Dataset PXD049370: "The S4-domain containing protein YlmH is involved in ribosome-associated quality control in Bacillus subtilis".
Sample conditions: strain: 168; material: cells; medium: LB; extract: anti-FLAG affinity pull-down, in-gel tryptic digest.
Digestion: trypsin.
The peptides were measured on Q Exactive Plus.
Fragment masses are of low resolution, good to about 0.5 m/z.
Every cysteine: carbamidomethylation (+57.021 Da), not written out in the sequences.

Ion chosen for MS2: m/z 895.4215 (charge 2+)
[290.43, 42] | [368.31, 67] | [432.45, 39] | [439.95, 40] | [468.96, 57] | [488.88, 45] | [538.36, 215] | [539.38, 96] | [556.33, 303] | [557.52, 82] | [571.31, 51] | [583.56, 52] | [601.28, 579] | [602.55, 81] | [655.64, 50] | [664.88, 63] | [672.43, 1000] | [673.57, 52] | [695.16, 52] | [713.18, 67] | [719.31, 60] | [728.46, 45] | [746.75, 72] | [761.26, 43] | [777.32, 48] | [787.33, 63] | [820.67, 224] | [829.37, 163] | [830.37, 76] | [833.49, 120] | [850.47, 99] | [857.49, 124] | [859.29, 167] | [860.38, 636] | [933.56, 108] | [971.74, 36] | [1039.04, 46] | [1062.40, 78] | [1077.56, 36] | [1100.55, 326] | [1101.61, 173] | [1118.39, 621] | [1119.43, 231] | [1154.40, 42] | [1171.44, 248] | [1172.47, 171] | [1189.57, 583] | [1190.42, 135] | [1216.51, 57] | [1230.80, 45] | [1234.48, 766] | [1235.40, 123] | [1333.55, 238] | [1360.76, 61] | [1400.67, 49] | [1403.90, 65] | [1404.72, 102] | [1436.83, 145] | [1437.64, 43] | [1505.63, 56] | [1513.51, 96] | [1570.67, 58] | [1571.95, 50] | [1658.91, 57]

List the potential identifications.
1. GLNTAVGDEGGFAPNLGSN [99%]

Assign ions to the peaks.
368.31 b4-H2O, 538.36 b6-H2O, 556.33 b6, 557.52 b6 isotope, 601.28 y6, 672.43 y7, 673.57 y7 isotope, 728.46 b8, 829.37 a9, 857.49 b9, 859.29 y9-NH3, 933.56 y10, 1062.40 y11, 1100.55 b12-H2O, 1101.61 b12-H2O isotope, 1118.39 b12, 1119.43 b12 isotope, 1171.44 b13-H2O, 1172.47 b13-H2O isotope, 1189.57 b13, 1190.42 b13 isotope, 1216.51 y13-H2O, 1234.48 y13, 1235.40 y13 isotope, 1333.55 y14, 1400.67 b15, 1404.72 y15, 1505.63 y16, 1513.51 b16, 1570.67 b17

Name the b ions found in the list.
b6, b8, b9, b12, b13, b15, b16 and b17.

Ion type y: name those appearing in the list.
y6, y7, y10, y11, y13, y14, y15 and y16.

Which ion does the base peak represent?
m/z 672.43 represents y7, namely the last 7 residues (APNLGSN), charge 1+.